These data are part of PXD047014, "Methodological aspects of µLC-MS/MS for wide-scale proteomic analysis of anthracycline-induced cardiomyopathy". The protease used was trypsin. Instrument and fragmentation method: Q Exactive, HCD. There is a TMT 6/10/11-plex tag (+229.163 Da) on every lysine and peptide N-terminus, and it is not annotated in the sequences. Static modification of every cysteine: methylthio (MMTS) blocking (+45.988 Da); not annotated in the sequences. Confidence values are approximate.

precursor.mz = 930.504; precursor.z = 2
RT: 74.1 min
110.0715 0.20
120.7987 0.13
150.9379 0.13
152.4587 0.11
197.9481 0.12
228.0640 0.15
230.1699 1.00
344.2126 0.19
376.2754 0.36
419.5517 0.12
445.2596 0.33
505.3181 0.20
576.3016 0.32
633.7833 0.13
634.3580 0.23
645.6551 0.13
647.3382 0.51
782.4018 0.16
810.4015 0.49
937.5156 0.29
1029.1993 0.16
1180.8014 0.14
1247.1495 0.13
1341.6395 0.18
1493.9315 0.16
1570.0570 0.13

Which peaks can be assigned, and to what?
tag ion (230.1699) | b1 (344.2126) | y1 (376.2754) | b2 (445.2596) | y2 (505.3181) | b3 (576.3016) | y3 (634.3580) | b4 (647.3382) | a5 (782.4018) | b5 (810.4015) | y6 (937.5156)

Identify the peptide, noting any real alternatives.
- NTMAYIGFVEEK (very high)

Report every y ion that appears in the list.
y1, y2, y3 and y6.

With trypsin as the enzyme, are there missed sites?
No, none.

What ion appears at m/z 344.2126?
mz=344.2126; ion=b1; description=the first residue (N), charge 1+

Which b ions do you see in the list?
b1, b2, b3, b4 and b5.